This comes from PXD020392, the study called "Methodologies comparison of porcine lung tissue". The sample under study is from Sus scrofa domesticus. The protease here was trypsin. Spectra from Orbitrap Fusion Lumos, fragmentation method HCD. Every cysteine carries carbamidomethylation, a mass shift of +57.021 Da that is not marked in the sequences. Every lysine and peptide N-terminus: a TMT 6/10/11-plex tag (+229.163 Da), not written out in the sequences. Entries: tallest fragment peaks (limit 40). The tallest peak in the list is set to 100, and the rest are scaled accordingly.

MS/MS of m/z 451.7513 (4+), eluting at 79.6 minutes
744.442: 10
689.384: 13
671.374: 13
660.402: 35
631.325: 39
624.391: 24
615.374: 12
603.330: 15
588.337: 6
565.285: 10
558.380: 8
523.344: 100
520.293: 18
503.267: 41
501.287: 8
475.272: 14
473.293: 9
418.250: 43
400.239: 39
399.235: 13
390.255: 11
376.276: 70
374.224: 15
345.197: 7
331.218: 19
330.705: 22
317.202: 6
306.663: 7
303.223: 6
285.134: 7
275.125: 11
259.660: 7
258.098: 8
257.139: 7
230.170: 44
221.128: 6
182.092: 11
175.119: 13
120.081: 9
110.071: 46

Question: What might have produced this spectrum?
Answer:
* TSM(ox)ESLIHHFK (99%)

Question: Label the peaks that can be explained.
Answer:
523.344  y2
376.276  y1
110.071  Imm-H
230.170  intact tag
418.250  b2
400.239  b2-H2O
660.402  y3
330.705  y3(2+)
331.218  b1
399.235  y4(2+)
390.255  a2
275.125  internal-HH
565.285  b3
120.081  Imm-F
501.287  b3-CH4SO
285.134  internal-HF
257.139  internal-HF-CO
303.223  a1

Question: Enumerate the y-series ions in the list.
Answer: y1, y2, y3 and y4.

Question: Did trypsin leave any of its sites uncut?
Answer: It has none.

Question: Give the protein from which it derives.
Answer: NADH dehydrogenase [ubiquinone] iron-sulfur protein 2, mitochondrial (A0A480XQH6), residues 428 to 438 (shared; other genes: 7).

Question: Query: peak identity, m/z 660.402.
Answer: The ion observed at m/z 660.402 is y3. It represents the last 3 residues (HFK), charge 1+.